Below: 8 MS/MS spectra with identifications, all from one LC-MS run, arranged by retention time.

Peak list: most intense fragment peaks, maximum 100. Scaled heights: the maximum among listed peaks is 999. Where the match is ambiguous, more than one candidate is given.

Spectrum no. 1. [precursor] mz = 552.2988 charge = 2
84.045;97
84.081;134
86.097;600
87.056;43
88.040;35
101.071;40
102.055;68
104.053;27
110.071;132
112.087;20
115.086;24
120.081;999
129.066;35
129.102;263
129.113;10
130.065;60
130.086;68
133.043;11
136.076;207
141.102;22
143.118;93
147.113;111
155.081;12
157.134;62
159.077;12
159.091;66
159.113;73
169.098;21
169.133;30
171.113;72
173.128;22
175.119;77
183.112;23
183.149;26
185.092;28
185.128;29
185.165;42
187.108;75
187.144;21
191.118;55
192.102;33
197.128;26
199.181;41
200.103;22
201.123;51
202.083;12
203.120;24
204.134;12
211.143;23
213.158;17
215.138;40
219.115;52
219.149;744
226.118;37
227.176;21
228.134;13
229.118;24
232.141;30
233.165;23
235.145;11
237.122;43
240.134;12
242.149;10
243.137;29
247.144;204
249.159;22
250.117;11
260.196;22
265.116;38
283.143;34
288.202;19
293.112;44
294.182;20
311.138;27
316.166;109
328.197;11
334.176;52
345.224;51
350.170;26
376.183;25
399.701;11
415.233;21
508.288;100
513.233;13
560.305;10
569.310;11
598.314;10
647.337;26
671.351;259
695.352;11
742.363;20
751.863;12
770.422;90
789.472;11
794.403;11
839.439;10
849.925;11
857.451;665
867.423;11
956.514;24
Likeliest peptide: FVSVYYIGR
Probability: 99%
Peak identities: imm L/I 86.097 | imm R-NH3 112.087 | imm F 120.081 | imm R 129.113 | imm Y 136.076 | internal IG-CO 143.118 | internal VS-CO 159.113 | internal VS-H2O 169.098 | internal IG 171.113 | y1 175.119 | internal VS 187.108 | a2 219.149 | y2 232.141 | b2 247.144 | b3-H2O 316.166 | y3-NH3 328.197 | b3 334.176 | y3 345.224 | internal SVY 350.170 | b4-H2O 415.233 | y4 508.288 | internal SVYY 513.233 | y5 671.351 | y6 770.422 | y7-H2O 839.439 | y7 857.451 | y8 956.514

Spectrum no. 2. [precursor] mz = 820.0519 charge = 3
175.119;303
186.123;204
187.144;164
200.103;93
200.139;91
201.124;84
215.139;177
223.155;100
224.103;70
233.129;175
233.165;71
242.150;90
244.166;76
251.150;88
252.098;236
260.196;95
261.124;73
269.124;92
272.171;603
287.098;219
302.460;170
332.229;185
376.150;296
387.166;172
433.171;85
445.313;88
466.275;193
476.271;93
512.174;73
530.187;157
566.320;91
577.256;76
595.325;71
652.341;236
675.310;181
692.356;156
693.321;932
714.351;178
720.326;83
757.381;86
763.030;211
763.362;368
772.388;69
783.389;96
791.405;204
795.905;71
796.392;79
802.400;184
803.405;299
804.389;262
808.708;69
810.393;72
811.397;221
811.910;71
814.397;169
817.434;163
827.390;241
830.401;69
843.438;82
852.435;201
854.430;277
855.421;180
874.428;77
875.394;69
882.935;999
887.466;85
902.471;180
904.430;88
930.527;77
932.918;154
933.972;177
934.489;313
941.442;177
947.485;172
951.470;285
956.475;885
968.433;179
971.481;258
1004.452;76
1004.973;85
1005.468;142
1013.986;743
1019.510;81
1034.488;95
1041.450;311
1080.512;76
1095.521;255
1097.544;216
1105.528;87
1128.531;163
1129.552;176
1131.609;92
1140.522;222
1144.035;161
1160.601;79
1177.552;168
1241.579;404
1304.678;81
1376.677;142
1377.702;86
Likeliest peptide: NGPYDFGAAFDGDGDRNMIIGKK
Probability: 99%
Peak identities: internal GAA 200.103 | b3-NH3 252.098 | b3 269.124 | y3 332.229 | internal PYD 376.150 | internal GPYD 433.171 | y4 445.313 | b5-NH3 530.187 | y10++ 566.320 | y12++ 652.341 | y21+++ 763.030 | y21+++ isotope 763.362 | y14++ 783.389 | y15-NH3++ 810.393 | y16++ 854.430 | y17-NH3++ 874.428 | y17++ 882.935 | y18++ 956.475 | y19-H2O++ 1004.973 | y19-NH3++ 1005.468 | y19++ 1013.986 | y20++ 1095.521 | y21++ 1144.035

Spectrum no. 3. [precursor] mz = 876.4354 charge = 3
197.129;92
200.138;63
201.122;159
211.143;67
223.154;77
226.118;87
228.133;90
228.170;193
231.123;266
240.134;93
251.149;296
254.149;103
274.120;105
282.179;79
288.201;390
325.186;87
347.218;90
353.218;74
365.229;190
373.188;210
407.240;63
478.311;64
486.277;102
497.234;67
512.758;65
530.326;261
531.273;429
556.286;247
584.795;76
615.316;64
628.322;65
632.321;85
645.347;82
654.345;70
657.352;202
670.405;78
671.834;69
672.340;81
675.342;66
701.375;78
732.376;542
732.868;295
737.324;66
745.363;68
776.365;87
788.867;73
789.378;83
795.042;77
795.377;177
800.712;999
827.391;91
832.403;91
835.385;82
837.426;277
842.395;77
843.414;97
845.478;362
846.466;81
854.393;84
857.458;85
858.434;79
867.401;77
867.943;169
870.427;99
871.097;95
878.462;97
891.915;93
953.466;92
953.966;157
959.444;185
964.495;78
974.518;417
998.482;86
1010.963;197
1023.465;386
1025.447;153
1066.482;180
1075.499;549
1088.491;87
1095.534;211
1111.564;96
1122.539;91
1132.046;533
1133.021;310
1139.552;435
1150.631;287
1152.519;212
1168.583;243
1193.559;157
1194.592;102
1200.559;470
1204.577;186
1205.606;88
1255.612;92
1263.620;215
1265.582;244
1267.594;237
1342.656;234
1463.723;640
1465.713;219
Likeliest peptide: VKHLEDELSSFSSGHELSDLELR
Probability: 99%
Peak identities: b2-NH3 211.143 | b2 228.170 | y2 288.201 | b3-H2O 347.218 | b3 365.229 | b4 478.311 | y4 530.326 | y9++ 556.286 | y10++ 584.795 | y11++ 628.322 | y5 645.347 | y12++ 671.834 | y12++ isotope 672.340 | y6 732.376 | y13++ 745.363 | y14++ 788.867 | y21+++ 800.712 | b15++ 827.391 | y15++ 832.403 | y22+++ 843.414 | y7 845.478 | precursor-H2O+++ 870.427 | b16++ 891.915 | y17++ 953.466 | y17++ isotope 953.966 | b8 964.495 | y8 974.518 | y18++ 1010.963 | y19-H2O++ 1066.482 | y19++ 1075.499 | y9 1111.564 | y20++ 1132.046 | y10 1168.583 | y21++ 1200.559 | y11 1255.612 | y12 1342.656

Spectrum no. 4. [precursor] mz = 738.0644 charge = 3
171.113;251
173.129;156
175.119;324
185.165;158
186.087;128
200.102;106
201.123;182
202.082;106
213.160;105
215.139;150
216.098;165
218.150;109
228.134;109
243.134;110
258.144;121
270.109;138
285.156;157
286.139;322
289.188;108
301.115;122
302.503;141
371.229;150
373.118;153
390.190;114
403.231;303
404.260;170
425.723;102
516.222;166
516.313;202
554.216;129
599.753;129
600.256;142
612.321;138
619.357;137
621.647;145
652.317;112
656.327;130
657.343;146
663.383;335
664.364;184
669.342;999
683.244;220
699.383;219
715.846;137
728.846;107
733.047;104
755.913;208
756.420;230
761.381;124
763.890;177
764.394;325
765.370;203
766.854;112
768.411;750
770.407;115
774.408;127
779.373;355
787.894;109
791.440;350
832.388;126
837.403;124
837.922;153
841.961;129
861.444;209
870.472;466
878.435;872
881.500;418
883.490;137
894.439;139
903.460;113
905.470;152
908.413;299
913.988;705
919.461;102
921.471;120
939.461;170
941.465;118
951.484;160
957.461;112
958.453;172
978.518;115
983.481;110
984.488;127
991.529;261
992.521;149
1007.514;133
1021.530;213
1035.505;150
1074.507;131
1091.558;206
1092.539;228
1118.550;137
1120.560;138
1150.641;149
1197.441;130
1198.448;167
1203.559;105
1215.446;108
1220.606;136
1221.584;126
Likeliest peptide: GISQSGTALC(cam)PWALTRPGLAR
Probability: 90%
Peak identities: b2 171.113 | y1 175.119 | b3 258.144 | y11++ 619.357 | y12++ 699.383 | y13++ 755.913 | y13++ isotope 756.420 | y14++ 791.440 | y15++ 841.961 | y16++ 870.472 | y17-NH3++ 905.470 | y17++ 913.988 | y19++ 1021.530
Further peaks fit a co-eluting peptide: C(cam)PDYFPSTC(cam)SLLVGQATHR (3+, m/z 737.01): b3 373.118 | y5 612.321 | y6 669.342 | b5 683.244 | y7 768.411 | y8 881.500 | b10 1215.446

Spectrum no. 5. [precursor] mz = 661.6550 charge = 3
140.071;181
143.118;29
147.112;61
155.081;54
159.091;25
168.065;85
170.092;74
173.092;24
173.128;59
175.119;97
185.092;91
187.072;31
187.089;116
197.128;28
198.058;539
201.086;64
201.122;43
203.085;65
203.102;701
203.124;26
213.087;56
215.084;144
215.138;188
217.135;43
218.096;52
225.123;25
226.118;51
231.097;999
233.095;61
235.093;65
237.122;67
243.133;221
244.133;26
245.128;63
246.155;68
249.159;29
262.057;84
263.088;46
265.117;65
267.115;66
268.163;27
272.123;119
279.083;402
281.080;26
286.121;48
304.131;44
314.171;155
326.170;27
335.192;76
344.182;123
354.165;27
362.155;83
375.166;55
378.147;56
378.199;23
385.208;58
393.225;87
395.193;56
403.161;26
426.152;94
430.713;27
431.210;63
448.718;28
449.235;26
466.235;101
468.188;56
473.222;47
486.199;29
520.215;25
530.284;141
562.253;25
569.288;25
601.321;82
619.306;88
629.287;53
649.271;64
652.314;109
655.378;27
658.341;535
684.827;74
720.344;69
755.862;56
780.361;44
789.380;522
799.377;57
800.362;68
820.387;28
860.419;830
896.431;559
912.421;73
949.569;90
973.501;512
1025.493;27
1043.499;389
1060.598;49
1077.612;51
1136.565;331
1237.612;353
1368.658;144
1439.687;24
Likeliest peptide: TEIEAAMTYLAMGAHFAR
Probability: 99%
Peak identities: internal EA-CO 173.092 | y1 175.119 | internal EA 201.086 | internal AM 203.085 | a2 203.102 | b2-H2O 213.087 | internal MT-H2O 215.084 | internal EI-CO 215.138 | internal EI-H2O 225.123 | b2 231.097 | internal MT 233.095 | internal TY-CO 237.122 | internal EI 243.133 | y2 246.155 | internal TY 265.117 | internal EAA 272.123 | internal AMT-H2O 286.121 | internal AMT 304.131 | internal IEA 314.171 | b3-H2O 326.170 | b3 344.182 | internal TYL 378.199 | internal IEAA 385.208 | y3 393.225 | y7++ 395.193 | internal EAAM 403.161 | y8++ 430.713 | internal TYLA 449.235 | b4 473.222 | y4 530.284 | y5 601.321 | y11++ 619.306 | y6 658.341 | y12++ 684.827 | y13++ 720.344 | y14++ 755.862 | y7 789.380 | y15++ 820.387 | y8 860.419 | y9 973.501 | y10 1136.565 | y11 1237.612 | y12 1368.658 | y13 1439.687
Further peaks fit a co-eluting peptide: MM(ox)FPFWMSTK (2+, m/z 661.29): y1 147.112 | b2 279.083 | y3 335.192 | b3 426.152 | y4 466.235 | y5 652.314 | y6 799.377 | y7 896.431 | y8 1043.499

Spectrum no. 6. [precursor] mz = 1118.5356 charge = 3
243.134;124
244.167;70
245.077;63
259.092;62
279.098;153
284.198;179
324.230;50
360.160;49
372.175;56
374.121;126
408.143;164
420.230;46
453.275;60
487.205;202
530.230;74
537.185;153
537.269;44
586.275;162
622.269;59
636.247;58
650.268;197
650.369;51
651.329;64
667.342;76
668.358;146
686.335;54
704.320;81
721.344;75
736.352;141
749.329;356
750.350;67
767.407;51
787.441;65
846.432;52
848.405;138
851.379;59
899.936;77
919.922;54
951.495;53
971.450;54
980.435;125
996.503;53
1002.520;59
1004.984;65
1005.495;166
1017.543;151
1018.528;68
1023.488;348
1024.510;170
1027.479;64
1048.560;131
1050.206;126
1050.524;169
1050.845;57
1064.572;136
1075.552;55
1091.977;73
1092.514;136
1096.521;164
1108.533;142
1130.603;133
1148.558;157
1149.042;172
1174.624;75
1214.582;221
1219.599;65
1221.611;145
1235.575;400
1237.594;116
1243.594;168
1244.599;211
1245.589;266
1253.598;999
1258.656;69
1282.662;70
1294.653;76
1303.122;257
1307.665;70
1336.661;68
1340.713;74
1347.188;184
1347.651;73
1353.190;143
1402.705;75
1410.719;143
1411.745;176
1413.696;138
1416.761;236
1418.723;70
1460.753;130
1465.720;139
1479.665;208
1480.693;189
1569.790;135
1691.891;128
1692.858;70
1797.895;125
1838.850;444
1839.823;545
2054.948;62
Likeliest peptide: YDEELVVPIIENTPFEEDLKEDMANC(cam)IK
Probability: 99%
Peak identities: b2 279.098 | internal PII 324.230 | y6-NH3++ 360.160 | internal EEL 372.175 | internal DEE 374.121 | b3 408.143 | y3 420.230 | internal PIIE 453.275 | internal DEEL 487.205 | b4 537.185 | b5 650.268 | a6 721.344 | y6 736.352 | b6 749.329 | b7 848.405 | y7 851.379 | y15++ 919.922 | y8 980.435 | y17++ 1027.479 | y18++ 1091.977 | y9 1108.533 | y10 1221.611 | b21-NH3++ 1243.594 | y21-H2O++ 1244.599 | y21++ 1253.598 | b11-H2O 1282.662 | y22++ 1303.122 | y15 1838.850

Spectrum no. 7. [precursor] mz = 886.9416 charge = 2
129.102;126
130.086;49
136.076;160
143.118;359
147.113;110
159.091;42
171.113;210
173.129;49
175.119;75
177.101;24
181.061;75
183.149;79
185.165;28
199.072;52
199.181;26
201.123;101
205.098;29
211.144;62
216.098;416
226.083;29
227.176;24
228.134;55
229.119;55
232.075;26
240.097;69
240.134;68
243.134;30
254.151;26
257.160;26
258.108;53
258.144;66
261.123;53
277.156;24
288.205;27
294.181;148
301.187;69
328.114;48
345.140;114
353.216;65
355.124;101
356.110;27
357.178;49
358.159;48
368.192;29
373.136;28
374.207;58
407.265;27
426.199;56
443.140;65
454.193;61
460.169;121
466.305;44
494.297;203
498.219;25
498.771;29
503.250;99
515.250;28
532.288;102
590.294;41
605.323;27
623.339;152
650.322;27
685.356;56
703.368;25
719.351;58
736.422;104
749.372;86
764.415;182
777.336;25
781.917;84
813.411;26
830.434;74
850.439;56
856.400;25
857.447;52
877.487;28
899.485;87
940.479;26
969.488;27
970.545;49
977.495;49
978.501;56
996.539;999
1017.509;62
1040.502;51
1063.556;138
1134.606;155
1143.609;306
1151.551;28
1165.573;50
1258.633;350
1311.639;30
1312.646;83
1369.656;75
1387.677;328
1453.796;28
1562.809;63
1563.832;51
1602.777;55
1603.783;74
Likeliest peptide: GISQEDFPYLESLFK
Probability: 99%
Peak identities: y1-H2O 129.102 | y1-NH3 130.086 | imm Y 136.076 | a2 143.118 | y1 147.113 | b2 171.113 | internal IS-CO 173.129 | internal IS 201.123 | internal SQ 216.098 | internal QE-H2O 240.097 | b3-H2O 240.134 | internal LE 243.134 | internal QE 258.108 | b3 258.144 | internal PY 261.123 | y2-NH3 277.156 | y2 294.181 | internal SQE 345.140 | internal QED-H2O 355.124 | b4-H2O 368.192 | internal QED 373.136 | internal PYL 374.207 | y3 407.265 | internal SQED 460.169 | y4 494.297 | b5-NH3 498.219 | y8++ 498.771 | internal PYLE 503.250 | b5 515.250 | y5-H2O 605.323 | y5 623.339 | internal PYLESL 703.368 | y6 736.422 | y12-H2O++ 749.372 | b7 777.336 | y7 899.485 | y8 996.539 | y9 1143.609 | y10 1258.633 | y11-H2O 1369.656 | y11 1387.677 | y13 1602.777 | y13 isotope 1603.783

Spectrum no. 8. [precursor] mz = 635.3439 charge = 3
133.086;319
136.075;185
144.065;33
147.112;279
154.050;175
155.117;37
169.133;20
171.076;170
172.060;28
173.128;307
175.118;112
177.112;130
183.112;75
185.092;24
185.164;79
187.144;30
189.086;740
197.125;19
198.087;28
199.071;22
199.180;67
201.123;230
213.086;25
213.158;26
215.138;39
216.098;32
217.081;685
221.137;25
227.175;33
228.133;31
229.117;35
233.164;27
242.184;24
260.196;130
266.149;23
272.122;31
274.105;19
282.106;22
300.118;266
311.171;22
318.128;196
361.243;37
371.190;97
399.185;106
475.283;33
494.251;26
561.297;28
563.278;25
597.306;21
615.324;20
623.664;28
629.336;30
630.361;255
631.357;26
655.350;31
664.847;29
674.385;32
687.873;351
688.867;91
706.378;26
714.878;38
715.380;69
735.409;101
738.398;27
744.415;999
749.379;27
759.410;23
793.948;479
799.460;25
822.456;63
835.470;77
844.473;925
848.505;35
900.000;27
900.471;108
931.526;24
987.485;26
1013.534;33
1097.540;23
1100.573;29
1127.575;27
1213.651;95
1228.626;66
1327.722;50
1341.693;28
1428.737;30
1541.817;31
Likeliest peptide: SETVLDC(cam)IRELINTIK
Probability: 99%
Peak identities: y1 147.112 | internal TV-CO 173.128 | internal TV-H2O 183.112 | internal VL-CO 185.164 | internal TI-CO 187.144 | a2 189.086 | internal NT-H2O 198.087 | b2-H2O 199.071 | internal LI-CO 199.180 | internal TV 201.123 | internal VL 213.158 | internal TI 215.138 | internal NT 216.098 | b2 217.081 | internal LI 227.175 | internal IN 228.133 | internal LD 229.117 | y2-H2O 242.184 | y2 260.196 | b3-H2O 300.118 | b3 318.128 | y3 361.243 | b4-H2O 399.185 | y4 475.283 | precursor-H2O+++ 629.336 | y10++ 630.361 | y11++ 687.873 | y12-H2O++ 735.409 | y12++ 744.415 | y13++ 793.948 | y14-H2O++ 835.470 | y14++ 844.473

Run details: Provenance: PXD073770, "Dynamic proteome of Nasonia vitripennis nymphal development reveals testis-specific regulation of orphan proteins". Biological source: Nasonia vitripennis. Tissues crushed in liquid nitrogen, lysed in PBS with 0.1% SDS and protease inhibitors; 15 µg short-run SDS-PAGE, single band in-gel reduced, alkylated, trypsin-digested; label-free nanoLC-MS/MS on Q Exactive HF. Peptides were produced with trypsin as the protease. Data were collected on Q Exactive HF.